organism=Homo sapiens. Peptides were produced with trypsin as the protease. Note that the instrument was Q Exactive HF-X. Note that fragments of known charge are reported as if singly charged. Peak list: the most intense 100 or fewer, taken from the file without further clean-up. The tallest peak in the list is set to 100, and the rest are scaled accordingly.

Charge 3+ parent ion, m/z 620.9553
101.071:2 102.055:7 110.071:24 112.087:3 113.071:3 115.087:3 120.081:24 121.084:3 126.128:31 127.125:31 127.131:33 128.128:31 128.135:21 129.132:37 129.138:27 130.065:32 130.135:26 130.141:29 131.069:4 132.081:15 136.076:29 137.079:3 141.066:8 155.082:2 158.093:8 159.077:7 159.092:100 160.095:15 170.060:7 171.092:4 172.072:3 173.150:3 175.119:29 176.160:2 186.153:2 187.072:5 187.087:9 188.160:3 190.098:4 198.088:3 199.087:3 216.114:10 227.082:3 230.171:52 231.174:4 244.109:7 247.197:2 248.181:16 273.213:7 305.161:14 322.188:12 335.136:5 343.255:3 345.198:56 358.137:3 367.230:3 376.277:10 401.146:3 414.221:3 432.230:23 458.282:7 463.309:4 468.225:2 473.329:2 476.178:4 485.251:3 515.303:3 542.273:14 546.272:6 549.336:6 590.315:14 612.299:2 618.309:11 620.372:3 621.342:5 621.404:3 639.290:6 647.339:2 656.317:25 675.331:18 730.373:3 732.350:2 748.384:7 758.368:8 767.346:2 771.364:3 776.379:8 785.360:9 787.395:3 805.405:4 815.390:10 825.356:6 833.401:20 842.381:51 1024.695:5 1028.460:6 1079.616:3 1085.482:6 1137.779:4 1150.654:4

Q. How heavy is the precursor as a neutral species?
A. Neutral mass: 1859.844 Da; formula: (m/z − 1.00728) × 3.

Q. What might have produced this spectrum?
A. {"[TMT6plex]-N[Deamidated]SWGTGWGENGYFR": 0.99}

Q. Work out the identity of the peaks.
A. 159.092 Imm-W, 345.198 b1, 230.171 tag ion, 842.381 y7, 129.132 tag reporter, 127.131 tag reporter, 126.128 tag reporter, 128.128 tag reporter, 127.125 tag reporter, 136.076 Imm-Y, 130.141 tag reporter, 175.119 y1, 129.138 tag reporter, 130.135 tag reporter, 656.317 y5, 120.081 Imm-F, 432.230 b2, 128.135 tag reporter, 833.401 b6, 675.331 b4, 160.095 Imm-W isotope, 542.273 y4, 590.315 a3, 305.161 y2-NH3, 322.188 y2, 618.309 b3, 216.114 WG-CO internal, 815.390 b6-H2O, 785.360 y6, 141.066 GT-H2O internal, 776.379 b5, 158.093 y1-NH3, 758.368 b5-H2O, 748.384 a5, 159.077 GT internal, 102.055 Imm-E, 244.109 WG internal, 825.356 y7-NH3, 639.290 y5-NH3, 1028.460 y8, 1085.482 y9, 335.136 NGY internal, 187.072 GE internal, 231.174 tag ion isotope, 805.405 a6, 485.251 y3, 414.221 b2-H2O, 172.072 NG internal, 112.087 Imm-R-NH3, 137.079 Imm-Y isotope, 121.084 Imm-F isotope, 358.137 GENG internal, 767.346 y6-H2O, 647.339 a4, 468.225 y3-NH3